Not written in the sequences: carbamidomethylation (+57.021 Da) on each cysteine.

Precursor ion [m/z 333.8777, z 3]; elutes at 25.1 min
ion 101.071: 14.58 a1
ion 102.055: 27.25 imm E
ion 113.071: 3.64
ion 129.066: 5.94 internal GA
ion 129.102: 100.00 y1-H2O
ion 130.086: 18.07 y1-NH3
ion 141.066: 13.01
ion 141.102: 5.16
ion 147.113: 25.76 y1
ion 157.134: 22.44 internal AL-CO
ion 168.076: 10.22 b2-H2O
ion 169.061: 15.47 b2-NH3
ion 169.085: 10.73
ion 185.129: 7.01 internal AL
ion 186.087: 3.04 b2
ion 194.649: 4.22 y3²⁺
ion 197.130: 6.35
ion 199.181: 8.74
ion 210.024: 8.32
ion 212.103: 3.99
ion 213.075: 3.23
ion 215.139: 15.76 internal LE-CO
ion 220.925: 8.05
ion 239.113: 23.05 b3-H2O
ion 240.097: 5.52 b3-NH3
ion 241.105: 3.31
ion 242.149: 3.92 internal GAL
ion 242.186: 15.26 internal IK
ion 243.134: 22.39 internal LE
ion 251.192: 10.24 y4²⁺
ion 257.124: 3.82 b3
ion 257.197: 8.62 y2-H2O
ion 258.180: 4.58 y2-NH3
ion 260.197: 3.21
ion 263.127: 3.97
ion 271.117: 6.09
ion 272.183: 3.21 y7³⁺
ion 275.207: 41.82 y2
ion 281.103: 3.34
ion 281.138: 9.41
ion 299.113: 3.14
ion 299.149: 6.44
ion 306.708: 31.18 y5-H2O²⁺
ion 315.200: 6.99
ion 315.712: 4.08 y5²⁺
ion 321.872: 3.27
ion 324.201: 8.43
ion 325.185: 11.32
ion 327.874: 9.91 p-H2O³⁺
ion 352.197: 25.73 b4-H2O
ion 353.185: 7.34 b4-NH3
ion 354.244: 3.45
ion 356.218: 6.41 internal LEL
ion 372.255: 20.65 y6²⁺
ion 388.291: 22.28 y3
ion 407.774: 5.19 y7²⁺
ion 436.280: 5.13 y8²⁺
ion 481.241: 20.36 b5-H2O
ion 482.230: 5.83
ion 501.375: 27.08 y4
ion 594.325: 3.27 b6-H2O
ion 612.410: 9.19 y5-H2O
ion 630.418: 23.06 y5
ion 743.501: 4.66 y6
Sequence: QGALELIKK 99%
Modifications: none | Formula: C45H82N12O13 | Calculated monoisotopic mass: 998.6124 Da | Precursor error: -1.2 ppm | Matched intensity: 81% | Bond coverage: 8 of 8 | Protein match: Complement C3 (C3, P01024) | Position in protein: 1043-1051 | Taxon: Homo sapiens | Neutral mass: 998.611 Da | Stretches of unproven order: none

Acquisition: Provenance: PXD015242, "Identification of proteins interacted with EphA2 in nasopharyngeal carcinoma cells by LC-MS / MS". The origin of the sample is Homo sapiens. Conditions of this sample: strain: 5-8F nasopharyngeal carcinoma cell line; material: cell lysate; health: nasopharyngeal carcinoma; extract: anti-EphA2 co-immunoprecipitate, SDS-PAGE in-gel tryptic digest. Proteolysis: trypsin. Mass spectrometer: Q Exactive. Fragmentation method: HCD.